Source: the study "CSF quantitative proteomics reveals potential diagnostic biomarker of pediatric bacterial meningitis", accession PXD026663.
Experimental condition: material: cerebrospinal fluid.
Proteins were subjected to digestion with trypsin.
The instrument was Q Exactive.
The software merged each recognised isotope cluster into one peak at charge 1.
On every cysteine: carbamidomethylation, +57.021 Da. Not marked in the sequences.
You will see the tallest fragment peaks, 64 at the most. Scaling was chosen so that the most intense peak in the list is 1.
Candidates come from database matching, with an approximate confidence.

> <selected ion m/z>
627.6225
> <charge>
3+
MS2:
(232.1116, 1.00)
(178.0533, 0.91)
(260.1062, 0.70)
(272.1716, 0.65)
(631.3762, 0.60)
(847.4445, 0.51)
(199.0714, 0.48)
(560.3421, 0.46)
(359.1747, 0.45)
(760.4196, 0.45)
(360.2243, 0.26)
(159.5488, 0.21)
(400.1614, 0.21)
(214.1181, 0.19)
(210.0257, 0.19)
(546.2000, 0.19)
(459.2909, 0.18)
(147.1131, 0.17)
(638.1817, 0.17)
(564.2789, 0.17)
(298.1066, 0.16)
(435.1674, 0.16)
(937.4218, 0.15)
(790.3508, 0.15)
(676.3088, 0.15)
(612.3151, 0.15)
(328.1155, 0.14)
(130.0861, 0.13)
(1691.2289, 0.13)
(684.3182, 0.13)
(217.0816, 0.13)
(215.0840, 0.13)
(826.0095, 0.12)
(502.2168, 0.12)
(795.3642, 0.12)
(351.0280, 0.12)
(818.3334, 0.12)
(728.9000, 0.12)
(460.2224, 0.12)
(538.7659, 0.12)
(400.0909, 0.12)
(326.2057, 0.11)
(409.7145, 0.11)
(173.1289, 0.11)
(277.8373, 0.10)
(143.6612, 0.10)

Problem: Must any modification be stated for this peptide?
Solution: No.

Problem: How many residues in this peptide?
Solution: A total of 18 residues.

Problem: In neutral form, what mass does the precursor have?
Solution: With 1.00728 as the proton mass, (m/z − 1.00728) × 3 = 1879.846 Da.

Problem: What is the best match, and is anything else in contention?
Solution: CVVTGEDGSESEATVNVK
Certainty: 99%

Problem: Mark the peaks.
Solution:
m/z 147.1131: y1
m/z 360.2243: y3
m/z 459.2909: y4
m/z 560.3421: y5
m/z 631.3762: y6
m/z 760.4196: y7
m/z 847.4445: y8
m/z 260.1062: b2
m/z 359.1747: b3
m/z 460.2224: b4
m/z 818.3334: b8
m/z 130.0861: y1-NH3
m/z 232.1116: a2
m/z 199.0714: int SE-H2O
m/z 214.1181: int VN
m/z 217.0816: int SE